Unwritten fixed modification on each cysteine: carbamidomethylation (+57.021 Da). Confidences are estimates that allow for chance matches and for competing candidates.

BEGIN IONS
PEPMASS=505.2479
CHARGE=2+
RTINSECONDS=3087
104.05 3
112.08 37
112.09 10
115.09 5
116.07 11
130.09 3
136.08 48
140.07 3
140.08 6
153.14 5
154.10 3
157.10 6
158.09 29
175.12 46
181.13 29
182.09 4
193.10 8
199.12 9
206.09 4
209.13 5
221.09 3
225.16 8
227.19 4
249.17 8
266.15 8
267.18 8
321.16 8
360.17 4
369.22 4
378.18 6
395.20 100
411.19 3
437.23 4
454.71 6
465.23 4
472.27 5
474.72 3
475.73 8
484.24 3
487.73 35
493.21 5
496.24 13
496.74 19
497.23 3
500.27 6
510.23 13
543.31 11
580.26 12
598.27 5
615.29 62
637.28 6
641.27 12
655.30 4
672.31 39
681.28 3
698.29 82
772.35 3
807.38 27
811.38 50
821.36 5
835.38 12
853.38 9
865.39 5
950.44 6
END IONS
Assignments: 175.12 -> y1+, 395.20 -> y3+, 510.23 -> y4+, 641.27 -> y5+, 698.29 -> y6+, 811.38 -> y7+, 199.12 -> b1+, 369.22 -> b3+, 500.27 -> b4+, 615.29 -> b5+, 672.31 -> b6+, 835.38 -> b7+, 158.09 -> y1-NH3+, 321.16 -> y2-NH3+, 378.18 -> y3-NH3+, 493.21 -> y4-NH3+, 598.27 -> b5-NH3+, 472.27 -> a4+, 807.38 -> a7+, 496.24 -> precursor-H2O++, 496.74 -> precursor-NH3++, 193.10 -> GY-CO internal, 221.09 -> GY internal, 104.05 -> imm. M, 112.09 -> imm. R-NH3, 136.08 -> imm. Y
Leading candidate: [+42.0106]-RLGMDGYR
P(correct): 0.99
Other candidates: none
PTMs: acetylation on the N-terminus
Elemental formula: C42H68N14O13S
Monoisotopic mass: 1008.4811 Da
Mass error: +0.1 ppm
Cleavages seen: 7 of 7
Order not fixed by the main ion series: none

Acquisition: The sample is from Homo sapiens. The digesting enzyme was trypsin. Precursors were fragmented using HCD.